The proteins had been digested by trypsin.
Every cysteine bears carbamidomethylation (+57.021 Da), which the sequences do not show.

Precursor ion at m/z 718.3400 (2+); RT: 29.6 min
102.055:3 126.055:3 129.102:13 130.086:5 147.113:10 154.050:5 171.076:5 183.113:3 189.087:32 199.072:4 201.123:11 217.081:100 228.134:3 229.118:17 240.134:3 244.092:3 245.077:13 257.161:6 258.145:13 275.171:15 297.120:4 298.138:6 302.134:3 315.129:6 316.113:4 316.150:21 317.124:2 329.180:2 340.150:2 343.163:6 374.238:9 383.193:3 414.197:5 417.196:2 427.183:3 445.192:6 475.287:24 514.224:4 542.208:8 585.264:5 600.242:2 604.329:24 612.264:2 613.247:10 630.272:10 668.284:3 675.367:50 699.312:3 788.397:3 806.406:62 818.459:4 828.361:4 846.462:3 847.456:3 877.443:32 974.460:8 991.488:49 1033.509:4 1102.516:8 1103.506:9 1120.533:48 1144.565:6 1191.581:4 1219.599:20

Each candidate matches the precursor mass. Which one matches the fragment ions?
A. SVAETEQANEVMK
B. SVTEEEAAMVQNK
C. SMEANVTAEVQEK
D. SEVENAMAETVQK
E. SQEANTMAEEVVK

The answer is D.

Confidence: high, 99%
Explained peaks: imm. E at 102.06, y1-H2O at 129.10, y1-NH3 at 130.09, y1 at 147.11, TV-H2O internal at 183.11, a2 at 189.09, b2-H2O at 199.07, TV internal at 201.12, b2 at 217.08, VQ internal at 228.13, EV internal at 229.12, EN internal at 244.09, y2-H2O at 257.16, y2-NH3 at 258.15, y2 at 275.17, ENA-H2O internal at 297.12, b3-H2O at 298.14, AET internal at 302.13, ENA internal at 315.13, b3 at 316.15, y6-H2O++ at 329.18, VEN internal at 343.16, y3 at 374.24, VENA internal at 414.20, a4 at 417.20, b4-H2O at 427.18, b4 at 445.19, y4 at 475.29, b5-NH3 at 542.21, y5 at 604.33, b6-H2O at 612.26, b6-NH3 at 613.25, b6 at 630.27, y6 at 675.37, y7-H2O at 788.40, y7 at 806.41, y8 at 877.44, y9-NH3 at 974.46, y9 at 991.49, y10-H2O at 1102.52, y10-NH3 at 1103.51, y10 at 1120.53, y11 at 1219.60